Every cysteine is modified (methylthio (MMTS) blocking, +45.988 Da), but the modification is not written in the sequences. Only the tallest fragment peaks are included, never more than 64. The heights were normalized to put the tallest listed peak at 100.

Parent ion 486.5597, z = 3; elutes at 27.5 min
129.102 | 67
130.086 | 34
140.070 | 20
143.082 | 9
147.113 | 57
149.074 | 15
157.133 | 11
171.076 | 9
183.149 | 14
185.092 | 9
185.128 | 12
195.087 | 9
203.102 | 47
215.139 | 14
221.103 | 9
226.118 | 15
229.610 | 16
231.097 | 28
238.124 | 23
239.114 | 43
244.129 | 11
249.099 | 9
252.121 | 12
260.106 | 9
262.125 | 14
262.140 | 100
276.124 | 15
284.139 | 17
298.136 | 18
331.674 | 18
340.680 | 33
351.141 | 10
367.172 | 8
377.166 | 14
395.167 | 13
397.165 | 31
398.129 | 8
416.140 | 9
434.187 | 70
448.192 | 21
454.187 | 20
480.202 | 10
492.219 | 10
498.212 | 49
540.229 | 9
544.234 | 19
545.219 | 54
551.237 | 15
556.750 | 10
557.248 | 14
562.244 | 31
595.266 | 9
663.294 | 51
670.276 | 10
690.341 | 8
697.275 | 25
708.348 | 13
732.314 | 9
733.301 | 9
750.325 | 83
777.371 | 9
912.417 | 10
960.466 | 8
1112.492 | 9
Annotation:
mz,ion
147.113,y1 +K
262.140,y2 +D
377.166,y3 +D
434.187,y4 +G
562.244,y5 +Q
663.294,y6 +T
750.325,y7 +S
960.466,y9 +PL
260.106,b2 +MQ
397.165,b3 +H
498.212,b4 +T
595.266,b5 +P
298.136,b5++
708.348,b6 +L
129.102,y1-H2O
130.086,y1-NH3
244.129,y2-H2O
544.234,y5-H2O
545.219,y5-NH3
732.314,y7-H2O
733.301,y7-NH3
480.202,b4-H2O
690.341,b6-H2O
777.371,b7-H2O
221.103,int HT-H2O
239.114,int HT
367.172,int QHT
416.140,int QGDD
Candidate sequences: {"MQHTPLSTQGDDK": "99%"}
Formula: C59H96N18O23S | Calculated mass: 1456.6616 Da | Explained intensity: 61% | Measured neutral mass: 1456.657 Da

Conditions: The sample originates from Marchantia polymorpha. The digesting enzyme was trypsin. The peptide ions were fragmented by HCD; the mass spectrometer was Orbitrap Exploris 480.